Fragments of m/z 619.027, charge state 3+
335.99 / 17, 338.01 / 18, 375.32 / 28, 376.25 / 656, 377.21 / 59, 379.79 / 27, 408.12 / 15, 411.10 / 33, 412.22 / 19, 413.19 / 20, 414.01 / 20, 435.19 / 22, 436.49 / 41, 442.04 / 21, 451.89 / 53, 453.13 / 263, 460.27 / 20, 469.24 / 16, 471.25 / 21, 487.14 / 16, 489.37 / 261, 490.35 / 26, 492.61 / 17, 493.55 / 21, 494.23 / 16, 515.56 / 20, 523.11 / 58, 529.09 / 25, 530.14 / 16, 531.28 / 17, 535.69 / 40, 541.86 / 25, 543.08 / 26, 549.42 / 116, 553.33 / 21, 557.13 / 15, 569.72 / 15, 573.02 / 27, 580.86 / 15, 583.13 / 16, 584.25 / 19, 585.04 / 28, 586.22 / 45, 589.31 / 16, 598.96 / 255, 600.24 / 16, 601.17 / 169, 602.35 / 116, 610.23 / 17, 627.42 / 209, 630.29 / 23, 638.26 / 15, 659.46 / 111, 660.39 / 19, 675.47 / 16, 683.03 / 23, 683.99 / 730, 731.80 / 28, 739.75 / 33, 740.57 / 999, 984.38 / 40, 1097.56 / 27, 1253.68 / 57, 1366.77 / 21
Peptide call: NAGNC[+57.0215]LSPAVIVGLLK[+229.1629] (confident, 99%)
Modified residues: carbamidomethylation on C5 and a TMT 6/10/11-plex tag on K16; Theoretical neutral mass: 1854.0600 Da; Backbone bonds with an ion: 7 of 15; Measured neutral mass: 1854.059 Da
Peaks accounted for:
335.99 / 17 ?, 338.01 / 18 ?, 375.32 / 28 ?, 376.25 / 656 y1, 377.21 / 59 y1 13C, 379.79 / 27 y5^2, 408.12 / 15 ?, 411.10 / 33 ?, 412.22 / 19 ?, 413.19 / 20 ?, 414.01 / 20 ?, 435.19 / 22 ?, 436.49 / 41 y6^2, 442.04 / 21 ?, 451.89 / 53 ?, 453.13 / 263 ?, 460.27 / 20 ?, 469.24 / 16 ?, 471.25 / 21 y2-18, 487.14 / 16 ?, 489.37 / 261 y2, 490.35 / 26 y2 13C, 492.61 / 17 ?, 493.55 / 21 ?, 494.23 / 16 ?, 515.56 / 20 ?, 523.11 / 58 ?, 529.09 / 25 ?, 530.14 / 16 ?, 531.28 / 17 ?, 535.69 / 40 ?, 541.86 / 25 ?, 543.08 / 26 ?, 549.42 / 116 b11^2, 553.33 / 21 ?, 557.13 / 15 ?, 569.72 / 15 ?, 573.02 / 27 ?, 580.86 / 15 ?, 583.13 / 16 ?, 584.25 / 19 ?, 585.04 / 28 ?, 586.22 / 45 ?, 589.31 / 16 ?, 598.96 / 255 b12^2, 600.24 / 16 ?, 601.17 / 169 ?, 602.35 / 116 ?, 610.23 / 17 ?, 627.42 / 209 b13^2, 630.29 / 23 b6, 638.26 / 15 ?, 659.46 / 111 y4, 660.39 / 19 y4 13C, 675.47 / 16 ?, 683.03 / 23 ?, 683.99 / 730 b14^2, 731.80 / 28 ?, 739.75 / 33 ?, 740.57 / 999 b15^2, 984.38 / 40 b10, 1097.56 / 27 b11, 1253.68 / 57 b13, 1366.77 / 21 b14

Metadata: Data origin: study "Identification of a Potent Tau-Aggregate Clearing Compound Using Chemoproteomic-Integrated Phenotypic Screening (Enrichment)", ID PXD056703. Species sampled: Homo sapiens. Sample conditions: strain: SH-SY5Y; material: cell lysate; extract: streptavidin enrichment of probe-labelled proteins. Protease used: trypsin. Spectra from Orbitrap Fusion Lumos, fragmentation method CID. Low-resolution MS/MS; allow 0.5 m/z on fragment masses.